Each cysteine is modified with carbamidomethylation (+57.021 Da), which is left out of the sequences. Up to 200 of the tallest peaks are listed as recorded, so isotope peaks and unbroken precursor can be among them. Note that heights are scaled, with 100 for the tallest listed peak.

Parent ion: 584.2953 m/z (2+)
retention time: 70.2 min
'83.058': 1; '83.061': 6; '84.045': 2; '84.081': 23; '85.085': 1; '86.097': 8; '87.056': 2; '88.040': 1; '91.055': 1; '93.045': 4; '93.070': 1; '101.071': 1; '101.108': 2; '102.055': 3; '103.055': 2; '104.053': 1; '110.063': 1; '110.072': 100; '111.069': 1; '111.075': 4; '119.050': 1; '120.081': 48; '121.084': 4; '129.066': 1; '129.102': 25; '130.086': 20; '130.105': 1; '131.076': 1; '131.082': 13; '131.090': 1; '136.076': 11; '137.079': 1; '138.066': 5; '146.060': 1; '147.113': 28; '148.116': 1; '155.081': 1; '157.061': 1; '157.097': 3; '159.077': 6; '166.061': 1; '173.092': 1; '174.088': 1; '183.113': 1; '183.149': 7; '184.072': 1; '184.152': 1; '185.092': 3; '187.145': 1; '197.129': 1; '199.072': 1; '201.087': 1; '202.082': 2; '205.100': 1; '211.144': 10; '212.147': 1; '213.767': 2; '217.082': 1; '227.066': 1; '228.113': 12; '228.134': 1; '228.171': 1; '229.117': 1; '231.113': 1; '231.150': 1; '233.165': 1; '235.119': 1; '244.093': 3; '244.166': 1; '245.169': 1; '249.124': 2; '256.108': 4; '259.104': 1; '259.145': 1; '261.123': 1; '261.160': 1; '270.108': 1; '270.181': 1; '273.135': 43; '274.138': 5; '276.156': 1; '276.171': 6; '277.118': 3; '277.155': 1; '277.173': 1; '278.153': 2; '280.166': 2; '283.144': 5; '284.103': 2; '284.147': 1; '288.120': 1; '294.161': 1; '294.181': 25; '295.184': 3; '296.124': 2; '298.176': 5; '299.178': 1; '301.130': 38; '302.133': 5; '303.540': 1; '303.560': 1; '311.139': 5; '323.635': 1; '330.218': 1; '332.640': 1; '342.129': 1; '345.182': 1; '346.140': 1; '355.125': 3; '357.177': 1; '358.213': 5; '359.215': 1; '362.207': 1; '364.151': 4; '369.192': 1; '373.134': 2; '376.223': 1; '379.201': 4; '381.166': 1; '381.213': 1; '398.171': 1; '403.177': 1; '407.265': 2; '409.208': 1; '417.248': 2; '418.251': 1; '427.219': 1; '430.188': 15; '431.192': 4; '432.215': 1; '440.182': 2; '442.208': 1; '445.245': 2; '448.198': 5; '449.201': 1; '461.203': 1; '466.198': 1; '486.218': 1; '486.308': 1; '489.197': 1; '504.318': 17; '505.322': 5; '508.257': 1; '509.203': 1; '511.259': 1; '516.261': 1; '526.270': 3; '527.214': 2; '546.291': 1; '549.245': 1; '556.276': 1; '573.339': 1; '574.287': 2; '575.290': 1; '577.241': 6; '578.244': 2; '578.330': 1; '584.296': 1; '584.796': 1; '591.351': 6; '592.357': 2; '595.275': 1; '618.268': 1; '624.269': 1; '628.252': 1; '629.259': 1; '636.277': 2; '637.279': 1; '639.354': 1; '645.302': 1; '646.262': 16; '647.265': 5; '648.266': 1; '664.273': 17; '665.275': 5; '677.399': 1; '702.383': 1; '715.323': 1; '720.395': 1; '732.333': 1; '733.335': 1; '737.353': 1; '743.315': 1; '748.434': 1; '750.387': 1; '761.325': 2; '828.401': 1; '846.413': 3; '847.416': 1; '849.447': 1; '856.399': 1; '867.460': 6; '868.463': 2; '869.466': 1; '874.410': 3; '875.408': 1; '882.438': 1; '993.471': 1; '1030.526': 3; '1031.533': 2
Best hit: HYFESPLFK [very high]
Mods: none | Monoisotopic mass: 1166.5760 Da | Precursor mass error: +0.0 ppm | Bond coverage: 8 of 8 | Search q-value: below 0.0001 | Measured neutral mass: 1166.576 Da | Residues the ladder does not order: none
Matched peaks: 84.045 (immonium E-H2O); 84.081 (immonium K-NH3); 85.085 (immonium K-NH3 13C); 86.097 (immonium L/I); 101.108 (immonium K); 102.055 (immonium E); 110.072 (immonium H); 111.075 (immonium H 13C); 120.081 (immonium F); 121.084 (immonium F 13C); 129.102 (y_1-H2O); 130.086 (y_1-NH3); 130.105 (y_1-H2O 13C); 136.076 (immonium Y); 137.079 (immonium Y 13C); 147.113 (y_1); 148.116 (y_1 13C); 157.097 (SP-CO internal); 183.149 (PL-CO internal); 184.152 (PL-CO internal 13C); 185.092 (SP internal); 199.072 (ES-H2O internal); 211.144 (PL internal); 212.147 (PL internal 13C); 217.082 (ES internal); 233.165 (LF-CO internal); 249.124 (FE-CO internal); 261.160 (LF internal); 273.135 (a_2); 274.138 (a_2 13C); 276.171 (y_2-H2O); 277.118 (FE internal); 277.155 (y_2-NH3); 277.173 (y_2-H2O 13C); 280.166 (SPL-H2O internal); 283.144 (YF-CO internal); 284.147 (YF-CO internal 13C); 294.181 (y_2); 295.184 (y_2 13C); 298.176 (SPL internal); 299.178 (SPL internal 13C); 301.130 (b_2); 302.133 (b_2 13C); 311.139 (YF internal); 323.635 (b_5-H2O^2+); 332.640 (b_5^2+); 346.140 (FES-H2O internal); 358.213 (PLF internal); 359.215 (PLF internal 13C); 364.151 (FES internal); 381.166 (b_6^2+); 407.265 (y_3); 427.219 (ESPL internal); 430.188 (b_3-H2O); 431.192 (b_3-H2O 13C); 440.182 (YFE internal); 445.245 (SPLF internal); 448.198 (b_3); 449.201 (b_3 13C); 461.203 (FESP internal); 486.308 (y_4-H2O); 504.318 (y_4); 505.322 (y_4 13C); 527.214 (YFES internal); 549.245 (a_4); 573.339 (y_5-H2O); 577.241 (b_4); 578.244 (b_4 13C); 584.296 (precursor^2+); 584.796 (precursor^2+ 13C); 591.351 (y_5); 592.357 (y_5 13C); 636.277 (a_5); 637.279 (a_5 13C); 646.262 (b_5-H2O); 647.265 (b_5-H2O 13C); 648.266 (b_5-H2O 13C2); 664.273 (b_5); 665.275 (b_5 13C); 702.383 (y_6-H2O); 720.395 (y_6); 733.335 (a_6); 743.315 (b_6-H2O); 761.325 (b_6); 846.413 (a_7); 847.416 (a_7 13C); 849.447 (y_7-H2O); 856.399 (b_7-H2O); 867.460 (y_7); 868.463 (y_7 13C); 869.466 (y_7 13C2); 874.410 (b_7); 875.408 (b_7 13C); 1030.526 (y_8); 1031.533 (y_8 13C)
Further peaks fit a co-eluting peptide: SAEDQLFTMK [z=2] - 159.077 (b_2); 278.153 (y_2); 288.120 (b_3); 379.201 (y_3); 526.270 (y_4); 639.354 (y_5); 882.438 (y_7)

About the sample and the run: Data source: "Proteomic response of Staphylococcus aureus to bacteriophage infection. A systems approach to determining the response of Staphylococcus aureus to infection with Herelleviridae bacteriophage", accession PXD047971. The origin of the sample is Staphylococcus aureus. The study asks how a phage-resistant clinical Staphylococcus aureus strain of sequence type 239 responds to infection with a Herelleviridae phage. Exponential cultures were either infected with phage vB_SauM-515A1 at MOI 10 or left uninfected for 30 min, in three biological replicates, and analysed by proteomics alongside transcriptomics. Cells were lysed with lysostaphin and deoxycholate, reduced with TCEP, alkylated with chloroacetamide, precipitated with chloroform-methanol, digested with trypsin and desalted on C18. Analysis was by nanoLC reversed-phase C18 on a Q Exactive HF-X with nano-ESI. Recorded for this sample: strain: SA191REV (sequence type 239); material: cells; medium: LB. Protease used: trypsin.